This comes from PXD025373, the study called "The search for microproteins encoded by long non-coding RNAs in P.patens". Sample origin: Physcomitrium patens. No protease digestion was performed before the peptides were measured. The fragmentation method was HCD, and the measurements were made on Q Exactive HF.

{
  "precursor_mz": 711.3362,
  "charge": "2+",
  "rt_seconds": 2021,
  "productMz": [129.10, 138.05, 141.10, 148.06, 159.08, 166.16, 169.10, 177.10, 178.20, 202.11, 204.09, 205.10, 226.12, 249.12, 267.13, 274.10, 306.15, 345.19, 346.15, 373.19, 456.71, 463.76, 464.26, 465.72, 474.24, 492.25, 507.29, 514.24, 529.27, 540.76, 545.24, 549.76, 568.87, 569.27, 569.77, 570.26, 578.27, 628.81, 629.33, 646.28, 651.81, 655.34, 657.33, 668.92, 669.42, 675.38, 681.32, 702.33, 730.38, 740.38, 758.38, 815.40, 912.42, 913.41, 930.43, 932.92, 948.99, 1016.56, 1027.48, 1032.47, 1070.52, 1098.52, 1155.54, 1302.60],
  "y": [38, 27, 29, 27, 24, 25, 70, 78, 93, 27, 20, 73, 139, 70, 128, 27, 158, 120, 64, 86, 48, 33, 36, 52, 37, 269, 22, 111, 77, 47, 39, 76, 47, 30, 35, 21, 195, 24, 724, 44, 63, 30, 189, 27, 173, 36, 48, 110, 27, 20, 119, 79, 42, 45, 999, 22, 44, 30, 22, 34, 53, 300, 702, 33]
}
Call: RDSGLQTGDPAGFT
Posterior probability: 99%
Modified residues: none
Elemental formula: C59H92N18O23
Calculated mass: 1420.6583 Da
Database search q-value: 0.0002
Observed mass: 1420.658 Da
Residues the ladder does not order: R1-L5
Explained peaks: 141.10 (internal-PA-CO) | 159.08 (internal-TG) | 169.10 (internal-PA) | 177.10 (internal-GF-CO) | 205.10 (internal-GF) | 226.12 (internal-PAG) | 249.12 (y2-H2O) | 267.13 (y2) | 274.10 (internal-TGD) | 306.15 (y3-H2O) | 373.19 (internal-PAGF) | 456.71 (b9-H2O++) | 465.72 (b9++) | 474.24 (y5-H2O) | 492.25 (y5) | 514.24 (b10++) | 529.27 (b5) | 540.76 (b11-H2O++) | 549.76 (b11++) | 569.27 (b12-H2O++) | 569.77 (b12-H2O++ M+1) | 578.27 (b12++) | 646.28 (y7-H2O) | 651.81 (b13++) | 657.33 (b6) | 702.33 (precursor-H2O++) | 730.38 (a7) | 758.38 (b7) | 815.40 (b8) | 912.42 (b9-H2O) | 913.41 (b9-NH3) | 930.43 (b9) | 1027.48 (b10) | 1070.52 (a11) | 1098.52 (b11) | 1155.54 (b12) | 1302.60 (b13)